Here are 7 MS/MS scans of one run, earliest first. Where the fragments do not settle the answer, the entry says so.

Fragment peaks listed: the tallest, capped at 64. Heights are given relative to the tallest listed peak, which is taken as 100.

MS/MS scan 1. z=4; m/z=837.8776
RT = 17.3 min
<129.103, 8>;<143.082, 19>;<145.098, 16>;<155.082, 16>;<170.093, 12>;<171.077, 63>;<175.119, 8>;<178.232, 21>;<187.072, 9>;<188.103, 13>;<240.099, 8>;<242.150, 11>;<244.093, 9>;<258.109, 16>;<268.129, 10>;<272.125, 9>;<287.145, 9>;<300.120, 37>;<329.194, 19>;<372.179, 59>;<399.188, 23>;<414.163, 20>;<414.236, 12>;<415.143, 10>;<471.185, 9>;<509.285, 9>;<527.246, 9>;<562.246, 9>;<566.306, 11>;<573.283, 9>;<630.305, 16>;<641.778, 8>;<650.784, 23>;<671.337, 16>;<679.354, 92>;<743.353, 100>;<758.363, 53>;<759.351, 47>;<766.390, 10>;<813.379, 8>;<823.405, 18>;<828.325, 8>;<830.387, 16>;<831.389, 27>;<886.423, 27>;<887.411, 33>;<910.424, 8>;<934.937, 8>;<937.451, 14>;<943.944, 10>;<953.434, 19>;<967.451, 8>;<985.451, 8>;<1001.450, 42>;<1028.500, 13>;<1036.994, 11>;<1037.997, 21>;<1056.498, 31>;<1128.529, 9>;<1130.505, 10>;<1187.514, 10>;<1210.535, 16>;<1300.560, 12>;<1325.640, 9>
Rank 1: GYPGLDGAKGEAGAPGVKGESGSPGENGSPGPM[Oxidation]GPR with a calcium ion in place of two protons (+37.947 Da) (unlocalised)
Probability correct: 0.25
Other candidates: GYPGLDGAKGEAGAPGVKGESGSPGENGSPGP[Oxidation]MGPR and a calcium ion in place of two protons (+37.947 Da), position not fixed by the fragments [0.15]
The peaks do not settle the modification site.
Neutral mass: 3347.481 Da
Peaks accounted for, taking the likeliest candidate: y8-NH3++ (399.19) | y3+ (329.19) | y6+ (630.31) | y6-CH4SO+ (566.31) | y5-CH4SO+ (509.29) | y5+ (573.28) | y5++ (287.15) | y10+ (985.45) | y10-H2O+ (967.45) | b14++ (641.78) | y1+ (175.12)

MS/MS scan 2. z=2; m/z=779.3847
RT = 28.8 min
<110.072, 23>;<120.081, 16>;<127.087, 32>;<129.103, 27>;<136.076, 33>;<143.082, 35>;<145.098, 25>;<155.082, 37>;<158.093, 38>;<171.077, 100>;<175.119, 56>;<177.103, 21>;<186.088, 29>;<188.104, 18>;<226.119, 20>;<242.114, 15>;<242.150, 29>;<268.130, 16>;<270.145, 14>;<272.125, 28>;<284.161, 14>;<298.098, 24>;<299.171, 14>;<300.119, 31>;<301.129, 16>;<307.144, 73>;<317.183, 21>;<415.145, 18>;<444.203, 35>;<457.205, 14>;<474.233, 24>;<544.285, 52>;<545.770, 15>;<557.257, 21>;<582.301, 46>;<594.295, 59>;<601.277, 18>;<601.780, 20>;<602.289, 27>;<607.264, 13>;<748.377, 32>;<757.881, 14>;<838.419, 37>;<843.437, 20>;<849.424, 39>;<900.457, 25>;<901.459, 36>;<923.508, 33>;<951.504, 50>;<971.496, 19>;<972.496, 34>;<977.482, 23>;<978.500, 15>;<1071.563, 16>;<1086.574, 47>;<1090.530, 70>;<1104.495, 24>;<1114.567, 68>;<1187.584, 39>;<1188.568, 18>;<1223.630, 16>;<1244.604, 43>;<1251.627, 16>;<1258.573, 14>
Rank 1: [Carbamyl]-GLRPDQAGIYHC[Carbamidomethyl]K
Probability correct: 0.40
Other candidates: nothing close
Neutral mass: 1556.755 Da
Peaks accounted for: y2+ (307.14) | b10+ (1114.57) | b9+ (951.50) | a10+ (1086.57) | b5+ (582.30) | b8+ (838.42) | y3+ (444.20) | a9+ (923.51) | immonium Y (136.08) | int AGI (242.15) | y1-H2O+ (129.10) | immonium H (110.07) | a11+ (1223.63) | b11+ (1251.63) | y4+ (607.26)

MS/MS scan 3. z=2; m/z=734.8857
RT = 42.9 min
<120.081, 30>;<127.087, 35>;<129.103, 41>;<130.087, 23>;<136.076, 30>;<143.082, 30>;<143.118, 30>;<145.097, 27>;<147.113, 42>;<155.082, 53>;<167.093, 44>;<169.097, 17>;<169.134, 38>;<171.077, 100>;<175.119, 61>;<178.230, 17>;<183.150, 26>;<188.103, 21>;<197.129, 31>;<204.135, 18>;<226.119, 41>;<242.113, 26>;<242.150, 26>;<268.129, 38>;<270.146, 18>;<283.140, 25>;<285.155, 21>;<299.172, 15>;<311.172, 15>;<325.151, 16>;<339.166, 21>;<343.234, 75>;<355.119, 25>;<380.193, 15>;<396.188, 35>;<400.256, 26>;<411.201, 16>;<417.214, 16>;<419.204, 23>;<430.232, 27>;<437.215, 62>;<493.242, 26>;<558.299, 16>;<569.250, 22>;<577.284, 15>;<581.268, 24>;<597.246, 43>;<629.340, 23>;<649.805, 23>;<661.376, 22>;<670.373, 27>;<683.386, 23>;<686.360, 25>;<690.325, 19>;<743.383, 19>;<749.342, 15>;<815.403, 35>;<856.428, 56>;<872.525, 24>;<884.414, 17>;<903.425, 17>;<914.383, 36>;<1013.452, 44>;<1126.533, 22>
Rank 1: EIH[Carbamidomethyl]C[Carbamidomethyl]PGYVLPVK
Probability correct: 0.55
Other candidates: [Carbamidomethyl]-EIHC[Carbamidomethyl]PGYVLPVK [0.15]
The peaks do not settle the modification site.
Neutral mass: 1467.757 Da
Peaks accounted for, taking the likeliest candidate: y3+ (343.23) | b3+ (437.22) | b8+ (1013.45) | b4+ (597.25) | y1+ (147.11) | y1-H2O+ (129.10) | b7+ (914.38) | immonium Y (136.08) | y8+ (872.53) | b3-H2O+ (419.20) | y1-NH3+ (130.09) | b9+ (1126.53) | a4+ (569.25) | int PGYV (417.21)

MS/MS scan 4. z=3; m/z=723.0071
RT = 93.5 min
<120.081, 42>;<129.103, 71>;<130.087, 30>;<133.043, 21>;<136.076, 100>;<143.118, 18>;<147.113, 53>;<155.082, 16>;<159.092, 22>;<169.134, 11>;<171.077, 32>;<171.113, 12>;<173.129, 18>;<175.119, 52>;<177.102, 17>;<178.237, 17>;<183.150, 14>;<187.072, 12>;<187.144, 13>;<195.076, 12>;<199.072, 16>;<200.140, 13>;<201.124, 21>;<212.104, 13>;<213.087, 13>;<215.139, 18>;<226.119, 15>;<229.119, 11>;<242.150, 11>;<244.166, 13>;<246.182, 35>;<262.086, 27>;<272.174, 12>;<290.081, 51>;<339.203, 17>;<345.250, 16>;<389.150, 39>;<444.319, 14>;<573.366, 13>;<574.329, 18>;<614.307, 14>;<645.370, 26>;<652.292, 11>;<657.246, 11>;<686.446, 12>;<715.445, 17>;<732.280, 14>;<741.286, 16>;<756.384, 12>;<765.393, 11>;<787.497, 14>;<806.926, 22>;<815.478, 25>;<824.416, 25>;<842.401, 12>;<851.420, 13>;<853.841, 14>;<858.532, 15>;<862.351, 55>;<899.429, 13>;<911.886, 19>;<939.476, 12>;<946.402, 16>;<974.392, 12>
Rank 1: C[Carbamidomethyl]EVMHGIEDSEATLEVVVK with a sodium ion in place of a proton (+21.982 Da) (unlocalised)
Probability correct: 0.90
Other candidates: nothing close
Neutral mass: 2165.999 Da
Peaks accounted for: y1-H2O+ (129.10) | b15++ (862.35) | y1+ (147.11) | b2+ (290.08) | b3+ (389.15) | y2+ (246.18) | y1-NH3+ (130.09) | a2+ (262.09) | y15++ (824.42) | a1+ (133.04) | b16++ (911.89) | y3++ (173.13) | y3+ (345.25) | b13++ (741.29) | y8+ (858.53) | y7+ (787.50) | b13-H2O++ (732.28) | y4+ (444.32) | y5+ (573.37) | y17++ (939.48) | y6+ (686.45) | b5+ (657.25)

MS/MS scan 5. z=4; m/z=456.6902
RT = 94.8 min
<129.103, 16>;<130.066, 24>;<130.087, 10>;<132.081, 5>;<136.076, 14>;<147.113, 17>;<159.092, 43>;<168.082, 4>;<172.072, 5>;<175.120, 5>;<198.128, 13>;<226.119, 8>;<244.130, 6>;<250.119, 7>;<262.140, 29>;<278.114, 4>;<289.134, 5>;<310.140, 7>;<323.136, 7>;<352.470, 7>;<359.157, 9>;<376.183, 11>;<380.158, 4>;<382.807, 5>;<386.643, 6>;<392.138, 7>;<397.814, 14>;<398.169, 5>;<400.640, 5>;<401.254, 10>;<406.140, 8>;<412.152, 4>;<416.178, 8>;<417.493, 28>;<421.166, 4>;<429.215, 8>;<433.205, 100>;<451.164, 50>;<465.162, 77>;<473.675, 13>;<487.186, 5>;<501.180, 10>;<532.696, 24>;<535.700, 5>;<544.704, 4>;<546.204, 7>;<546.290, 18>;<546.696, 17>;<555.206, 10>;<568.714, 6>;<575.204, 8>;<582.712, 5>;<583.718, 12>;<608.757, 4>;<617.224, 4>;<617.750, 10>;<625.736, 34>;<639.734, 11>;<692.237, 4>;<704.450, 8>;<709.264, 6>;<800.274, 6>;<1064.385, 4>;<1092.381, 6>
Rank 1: NYC[Carbamidomethyl]GLPGEYWLGNDK plus a calcium ion in place of two protons (+37.947 Da), site not determined
Probability correct: 0.90
Other candidates: nothing close
Neutral mass: 1822.732 Da
Peaks accounted for: y4+ (433.21) | immonium W (159.09) | y2+ (262.14) | y5+ (546.29) | y1+ (147.11) | y1-H2O+ (129.10) | immonium Y (136.08) | y3+ (376.18) | y1-NH3+ (130.09) | y3-NH3+ (359.16) | y4-NH3+ (416.18) | a2+ (250.12) | y2-H2O+ (244.13) | b9+ (1092.38) | y10++ (608.76) | b2+ (278.11) | a9+ (1064.39)

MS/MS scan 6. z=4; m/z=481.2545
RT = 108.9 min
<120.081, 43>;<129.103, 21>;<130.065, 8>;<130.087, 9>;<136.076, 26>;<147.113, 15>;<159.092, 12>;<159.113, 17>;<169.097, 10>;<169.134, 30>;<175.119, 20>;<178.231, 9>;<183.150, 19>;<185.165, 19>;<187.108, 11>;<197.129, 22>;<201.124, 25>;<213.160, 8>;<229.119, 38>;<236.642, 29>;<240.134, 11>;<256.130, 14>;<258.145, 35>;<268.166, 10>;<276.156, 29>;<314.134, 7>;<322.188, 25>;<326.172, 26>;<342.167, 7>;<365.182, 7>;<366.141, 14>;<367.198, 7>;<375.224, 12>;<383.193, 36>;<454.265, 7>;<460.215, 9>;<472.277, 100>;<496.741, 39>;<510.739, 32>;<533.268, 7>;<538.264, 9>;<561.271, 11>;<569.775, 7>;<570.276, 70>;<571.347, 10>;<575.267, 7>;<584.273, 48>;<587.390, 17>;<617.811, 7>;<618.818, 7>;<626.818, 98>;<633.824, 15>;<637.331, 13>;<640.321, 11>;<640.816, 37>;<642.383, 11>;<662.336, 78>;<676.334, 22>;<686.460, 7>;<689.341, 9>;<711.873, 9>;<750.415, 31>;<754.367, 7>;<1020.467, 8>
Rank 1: VSVQLEASPAFLAVPVEK + a calcium ion in place of two protons (+37.947 Da) (site open)
Probability correct: 0.40
Other candidates: nothing close
Neutral mass: 1920.989 Da
Peaks accounted for: y4+ (472.28) | immonium F (120.08) | y2-H2O+ (258.15) | y4++ (236.64) | y2+ (276.16) | int PVE (326.17) | y1-H2O+ (129.10) | a2+ (159.11) | y1+ (147.11) | int ASP (256.13) | y3+ (375.22) | b2+ (187.11) | y6+ (642.38) | y5+ (571.35) | b3-H2O+ (268.17) | b2-H2O+ (169.10) | y1-NH3+ (130.09) | y13-H2O++ (689.34) | b10+ (1020.47) | y4-H2O+ (454.27)

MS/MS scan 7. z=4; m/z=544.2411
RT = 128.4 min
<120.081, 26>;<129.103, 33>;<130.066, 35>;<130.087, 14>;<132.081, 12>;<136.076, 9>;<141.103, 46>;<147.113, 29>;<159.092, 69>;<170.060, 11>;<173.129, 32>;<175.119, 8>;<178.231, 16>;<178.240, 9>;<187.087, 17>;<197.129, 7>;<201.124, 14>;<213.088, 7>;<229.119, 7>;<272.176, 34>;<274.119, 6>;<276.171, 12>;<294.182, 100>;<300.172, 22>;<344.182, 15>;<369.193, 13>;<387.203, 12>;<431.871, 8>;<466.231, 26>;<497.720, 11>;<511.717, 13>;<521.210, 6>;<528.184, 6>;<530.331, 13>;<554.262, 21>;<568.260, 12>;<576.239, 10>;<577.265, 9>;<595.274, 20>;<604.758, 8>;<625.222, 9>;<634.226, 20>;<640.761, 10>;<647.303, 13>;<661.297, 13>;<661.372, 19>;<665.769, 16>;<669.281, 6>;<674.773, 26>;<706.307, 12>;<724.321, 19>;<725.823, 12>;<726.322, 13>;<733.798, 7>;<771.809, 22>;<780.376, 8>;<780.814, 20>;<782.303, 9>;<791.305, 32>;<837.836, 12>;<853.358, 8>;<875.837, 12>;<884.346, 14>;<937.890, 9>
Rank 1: LWSLNPDTGLWEEEGDFK, carrying a calcium ion in place of two protons (+37.947 Da) at an undetermined site
Probability correct: 0.90
Other candidates: nothing close
Neutral mass: 2172.935 Da
Peaks accounted for: y2+ (294.18) | immonium W (159.09) | a2+ (272.18) | y1-H2O+ (129.10) | int SL-CO (173.13) | y1+ (147.11) | immonium F (120.08) | y4+ (466.23) | y13-H2O++ (771.81) | b2+ (300.17) | y5+ (595.27) | y13++ (780.81) | y6+ (724.32) | int SL (201.12) | y1-NH3+ (130.09) | b3-H2O+ (369.19) | b3+ (387.20) | y2-H2O+ (276.17) | y14++ (837.84) | y6-H2O+ (706.31) | y5-H2O+ (577.27) | y16++ (937.89) | y7+ (853.36) | int WS (274.12)

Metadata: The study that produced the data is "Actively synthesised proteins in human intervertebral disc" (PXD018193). Sample source (organism): Homo sapiens. Sample conditions: material: nucleus pulposus; treatment: ex vivo explant culture with heavy arginine and lysine in hypoxia (1% oxygen); time: 7 days; medium: arginine- and lysine-free alpha-MEM with 10% dialysed FBS, Arg6 and Lys4. Enzymatic digestion was performed using trypsin. MS2 spectra: HCD, acquired on Orbitrap Fusion Lumos.